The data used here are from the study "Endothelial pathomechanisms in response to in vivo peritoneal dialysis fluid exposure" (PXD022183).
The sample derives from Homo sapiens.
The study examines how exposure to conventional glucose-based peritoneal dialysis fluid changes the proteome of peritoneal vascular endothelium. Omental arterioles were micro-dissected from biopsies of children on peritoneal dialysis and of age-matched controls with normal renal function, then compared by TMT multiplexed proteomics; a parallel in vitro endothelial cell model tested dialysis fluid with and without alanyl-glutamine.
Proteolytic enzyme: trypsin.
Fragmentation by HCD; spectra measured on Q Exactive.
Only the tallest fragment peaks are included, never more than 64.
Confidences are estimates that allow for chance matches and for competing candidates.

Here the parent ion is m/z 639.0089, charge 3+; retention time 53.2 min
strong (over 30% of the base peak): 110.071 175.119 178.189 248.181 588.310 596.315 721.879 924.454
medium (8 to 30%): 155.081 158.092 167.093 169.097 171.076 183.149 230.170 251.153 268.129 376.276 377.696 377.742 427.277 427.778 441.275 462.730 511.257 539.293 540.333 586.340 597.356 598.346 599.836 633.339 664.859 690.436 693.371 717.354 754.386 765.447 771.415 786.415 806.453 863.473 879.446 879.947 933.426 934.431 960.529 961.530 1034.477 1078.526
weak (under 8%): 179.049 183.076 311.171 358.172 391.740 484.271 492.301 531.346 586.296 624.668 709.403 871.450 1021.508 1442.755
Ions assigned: 158.092 y1-NH3, 175.119 y1, 230.170 cleaved tag, 251.153 b2++, 358.172 y3-NH3, 391.740 b5++, 441.275 b6++, 484.271 b2-NH3, 588.310 y6, 597.356 b3-NH3, 599.836 b9++, 633.339 prec-NH3+++, 717.354 y7, 765.447 b5-NH3, 933.426 y9, 934.431 y9 M+1, 1034.477 y10
Proposed sequence: [TMT6plex]-DRLPAVTSEEGGVAER (90%)
Formula: C77[13C]4H136N23[15N]O29
Calculated monoisotopic mass: 1914.0010 Da
Error: +2.0 ppm
Explained intensity: 28%
Species: Homo sapiens
Precursor neutral mass: 1914.005 Da
Residues whose order the peaks leave open: D1-R2, L3-A5, S8-E9, G11-E15